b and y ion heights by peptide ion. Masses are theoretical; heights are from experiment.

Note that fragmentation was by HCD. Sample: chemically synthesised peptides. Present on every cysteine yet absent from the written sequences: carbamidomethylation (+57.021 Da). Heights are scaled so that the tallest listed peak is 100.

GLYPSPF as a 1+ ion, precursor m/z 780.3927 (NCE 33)
171.113 , 2 [b2]
263.139 , 100 [y2]
334.176 , 6 [b3]
350.171 , 12 [y3]
431.229 , 1 [b4]
447.224 , 17 [y4]
610.287 , 4 [y5]

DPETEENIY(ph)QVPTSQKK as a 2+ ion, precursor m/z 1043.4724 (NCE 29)
147.113 , 1 [y1]
213.087 , 5 [b2]
275.208 , 5 [y2]
342.130 , 10 [b3]
403.266 , 2 [y3]
443.177 , 8 [b4]
490.298 , 6 [y4]
572.220 , 7 [b5]
591.346 , 3 [y5]
688.399 , 100 [y6]
693.345 , 2 [y11^2]
701.262 , 15 [b6]
757.866 , 3 [y12^2]
787.467 , 13 [y7]
815.305 , 11 [b7]
822.387 , 3 [y13^2]
872.911 , 11 [y14^2]
915.526 , 9 [y8]
928.389 , 17 [b8]
937.433 , 7 [y15^2]
985.959 , 42 [y16^2]
1158.555 , 24 [y9]
1171.419 , 5 [b9]
1271.640 , 6 [y10]
1299.478 , 5 [b10]
1385.682 , 11 [y11]
1398.546 , 10 [b11]
1514.725 , 5 [y12]
1643.768 , 1 [y13]
1744.815 , 1 [y14]

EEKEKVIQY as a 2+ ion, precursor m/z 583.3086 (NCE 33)
182.081 , 100 [y1]
259.092 , 19 [b2]
310.140 , 75 [y2]
387.187 , 12 [b3]
423.224 , 15 [y3]
428.742 , 8 [b7^2]
454.266 , 22 [y7^2]
492.772 , 37 [b8^2]
516.230 , 29 [b4]
518.787 , 7 [y8^2]
644.325 , 24 [b5]
650.387 , 20 [y5]
743.393 , 46 [b6]
779.430 , 34 [y6]
856.477 , 47 [b7]
907.525 , 49 [y7]
984.536 , 20 [b8]

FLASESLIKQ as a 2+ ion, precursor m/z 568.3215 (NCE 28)
147.076 , 11 [y1]
261.160 , 43 [b2]
275.171 , 31 [y2]
332.197 , 9 [b3]
388.255 , 8 [y3]
588.372 , 7 [y5]
635.304 , 2 [b6]
717.414 , 6 [y6]
748.388 , 3 [b7]
804.446 , 27 [y7]
861.472 , 3 [b8]
875.483 , 100 [y8]
988.567 , 8 [y9]
989.567 , 5 [b9]

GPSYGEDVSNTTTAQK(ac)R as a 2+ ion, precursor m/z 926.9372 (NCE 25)
155.081 , 3 [b2]
175.119 , 9 [y1]
242.114 , 7 [b3]
345.224 , 14 [y2]
405.177 , 8 [b4]
462.198 , 3 [b5]
473.283 , 21 [y3]
544.320 , 20 [y4]
591.241 , 10 [b6]
645.368 , 20 [y5]
706.268 , 16 [b7]
724.852 , 3 [y13^2]
746.416 , 20 [y6]
805.336 , 30 [b8]
806.384 , 26 [y14^2]
847.463 , 22 [y7]
849.900 , 5 [y15^2]
892.368 , 10 [b9]
898.427 , 10 [y16^2]
961.506 , 26 [y8]
1006.411 , 7 [b10]
1048.538 , 100 [y9]
1107.459 , 5 [b11]
1147.607 , 29 [y10]
1262.634 , 33 [y11]
1309.554 , 3 [b13]
1380.591 , 3 [b14]
1391.676 , 13 [y12]
1448.698 , 36 [y13]
1508.650 , 2 [b15]
1611.761 , 2 [y14]
1698.793 , 6 [y15]

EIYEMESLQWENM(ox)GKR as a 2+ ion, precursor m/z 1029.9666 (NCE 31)
175.119 , 47 [y1]
243.134 , 71 [b2]
360.235 , 15 [y3]
406.197 , 33 [b3]
535.240 , 61 [b4]
621.314 , 35 [y5]
666.280 , 14 [b5]
750.356 , 51 [y6]
762.850 , 9 [y12^2]
827.372 , 20 [y13^2]
882.355 , 15 [b7]
908.903 , 31 [y14^2]
936.436 , 100 [y7]
965.445 , 12 [y15^2]
1064.494 , 84 [y8]
1177.578 , 42 [y9]
1264.610 , 82 [y10]
1393.653 , 53 [y11]
1524.693 , 38 [y12]
1653.736 , 12 [y13]

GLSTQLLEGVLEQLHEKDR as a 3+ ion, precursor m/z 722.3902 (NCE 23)
171.113 , 27 [b2]
175.119 , 2 [y1]
258.145 , 12 [b3]
359.193 , 3 [b4]
399.217 , 1 [y6^2]
487.251 , 13 [b5]
527.767 , 4 [y8^2]
584.309 , 7 [y9^2]
600.335 , 13 [b6]
633.844 , 4 [y10^2]
662.354 , 36 [y11^2]
713.419 , 7 [b7]
726.876 , 45 [y12^2]
783.418 , 81 [y13^2]
839.960 , 77 [y14^2]
842.462 , 5 [b8]
903.989 , 52 [y15^2]
954.513 , 35 [y16^2]
996.026 , 1 [b18^2]
998.029 , 100 [y17^2]
1054.528 , 1 [y8]

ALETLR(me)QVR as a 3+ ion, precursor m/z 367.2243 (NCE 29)
175.119 , 9 [y1]
185.128 , 7 [b2]
274.187 , 2 [y2]
343.227 , 2 [y5^2]
393.751 , 21 [y6^2]
402.246 , 6 [y3]
458.272 , 100 [y7^2]
514.814 , 33 [y8^2]

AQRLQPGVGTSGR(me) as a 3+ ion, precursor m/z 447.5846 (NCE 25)
189.135 , 2 [y1]
200.103 , 2 [b2]
235.148 , 2 [b4^2]
246.156 , 4 [y2]
295.666 , 1 [y6^2]
299.177 , 15 [b5^2]
333.188 , 13 [y3]
347.703 , 4 [b6^2]
356.204 , 4 [b3]
372.704 , 47 [y8^2]
376.214 , 35 [b7^2]
425.748 , 27 [b8^2]
434.236 , 10 [y4]
454.259 , 3 [b9^2]
469.288 , 6 [b4]
491.257 , 100 [y5]
504.783 , 1 [b10^2]
571.325 , 7 [y11^2]
590.326 , 20 [y6]
597.347 , 55 [b5]
635.355 , 2 [y12^2]
647.347 , 15 [y7]
744.400 , 34 [y8]
751.421 , 28 [b7]
850.489 , 5 [b8]

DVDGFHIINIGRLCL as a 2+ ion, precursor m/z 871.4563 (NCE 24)
604.850 , 50 [y10^2]
618.339 , 50 [y5]
671.278 , 50 [b6]
706.895 , 100 [y12^2]
784.362 , 50 [b7]
805.909 , 100 [b14^2]
813.943 , 50 [y14^2]
845.466 , 100 [y7]
958.550 , 100 [y8]

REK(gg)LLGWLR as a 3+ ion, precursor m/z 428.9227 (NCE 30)
175.119 , 10 [y1]
264.648 , 3 [b3^2]
286.151 , 3 [b2]
288.203 , 9 [y2]
321.190 , 4 [b4^2]
322.698 , 2 [y5^2]
377.732 , 2 [b5^2]
474.282 , 13 [y3]
528.289 , 9 [b3]
531.304 , 100 [y4]
641.373 , 18 [b4]
644.388 , 30 [y5]
754.457 , 1 [b5]
757.472 , 2 [y6]

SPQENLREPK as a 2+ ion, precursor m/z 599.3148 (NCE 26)
147.113 , 5 [y1]
185.092 , 13 [b2]
244.166 , 98 [y2]
313.151 , 5 [b3]
373.208 , 6 [y3]
442.193 , 16 [b4]
477.736 , 5 [b8^2]
507.272 , 50 [y8^2]
526.262 , 10 [b9^2]
529.309 , 13 [y4]
555.799 , 79 [y9^2]
642.393 , 10 [y5]
669.320 , 5 [b6]
756.436 , 28 [y6]
825.421 , 14 [b7]
885.479 , 33 [y7]
954.464 , 100 [b8]
1013.537 , 25 [y8]

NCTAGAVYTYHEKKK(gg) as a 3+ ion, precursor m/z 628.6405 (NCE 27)
261.156 , 6 [y1]
275.081 , 30 [b2]
376.129 , 5 [b3]
389.251 , 2 [y2]
473.759 , 1 [y6^2]
517.346 , 3 [y3]
524.283 , 4 [y7^2]
605.814 , 13 [y8^2]
646.388 , 3 [y4]
655.349 , 16 [y9^2]
674.293 , 1 [b7]
690.867 , 11 [y10^2]
719.378 , 53 [y11^2]
754.896 , 70 [y12^2]
783.447 , 6 [y5]
805.420 , 100 [y13^2]
885.436 , 6 [y14^2]
946.510 , 2 [y6]
1047.558 , 5 [y7]
1210.621 , 5 [y8]

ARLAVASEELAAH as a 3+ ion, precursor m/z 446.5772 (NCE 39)
156.077 , 100 [y1]
206.121 , 1 [y4^2]
227.114 , 36 [y2]
228.146 , 9 [b2]
298.151 , 25 [y3]
341.230 , 8 [b3]
411.235 , 11 [y4]
412.267 , 39 [b4]
511.335 , 30 [b5]
540.278 , 5 [y5]
582.372 , 14 [b6]
669.404 , 4 [b7]
798.447 , 4 [b8]
927.489 , 1 [b9]